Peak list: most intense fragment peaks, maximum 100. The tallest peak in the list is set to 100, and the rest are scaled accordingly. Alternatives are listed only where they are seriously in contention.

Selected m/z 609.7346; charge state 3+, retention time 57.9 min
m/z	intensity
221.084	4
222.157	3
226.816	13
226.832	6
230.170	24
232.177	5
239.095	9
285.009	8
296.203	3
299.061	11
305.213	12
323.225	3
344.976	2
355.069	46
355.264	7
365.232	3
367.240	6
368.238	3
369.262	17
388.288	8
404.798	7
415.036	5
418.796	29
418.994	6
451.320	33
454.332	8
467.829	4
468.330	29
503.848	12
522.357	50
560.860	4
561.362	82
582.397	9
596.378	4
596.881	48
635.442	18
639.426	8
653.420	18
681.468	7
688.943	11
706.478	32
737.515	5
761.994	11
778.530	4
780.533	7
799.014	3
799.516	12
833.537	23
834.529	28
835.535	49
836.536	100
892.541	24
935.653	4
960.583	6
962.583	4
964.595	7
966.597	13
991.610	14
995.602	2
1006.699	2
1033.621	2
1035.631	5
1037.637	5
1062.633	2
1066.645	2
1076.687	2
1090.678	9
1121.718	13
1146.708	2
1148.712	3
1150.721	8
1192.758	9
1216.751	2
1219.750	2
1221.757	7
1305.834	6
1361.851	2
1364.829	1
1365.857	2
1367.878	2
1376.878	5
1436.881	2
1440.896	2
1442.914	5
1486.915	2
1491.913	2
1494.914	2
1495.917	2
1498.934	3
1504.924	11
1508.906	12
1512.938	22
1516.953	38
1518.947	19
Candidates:
- [+304.2071]-K[+304.2071]VVADAIAK[+304.2071], probability 0.99
Formula: C65[13C]21H150N14[15N]6O21
Share of listed intensity explained: 42%
Bond coverage: 8 of 8
Neutral mass: 1826.182 Da
Fragment assignments: 561.362 is b5^2+, 522.357 is y2, 596.881 is b6^2+, 451.320 is y1, 706.478 is y4, 468.330 is b3^2+, 418.796 is b2^2+, 892.541 is y6, 653.420 is b7^2+, 635.442 is y3, 369.262 is b1^2+, 991.610 is y7, 1121.718 is b5, 305.213 is tag ion, 503.848 is b4^2+, 688.943 is b8^2+, 1192.758 is b6, 1090.678 is y8, 1305.834 is b7, 737.515 is b1, 1376.878 is b8, 935.653 is b3, 1006.699 is b4

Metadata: For digestion, trypsin was used. The measurements were made on Orbitrap Fusion Lumos.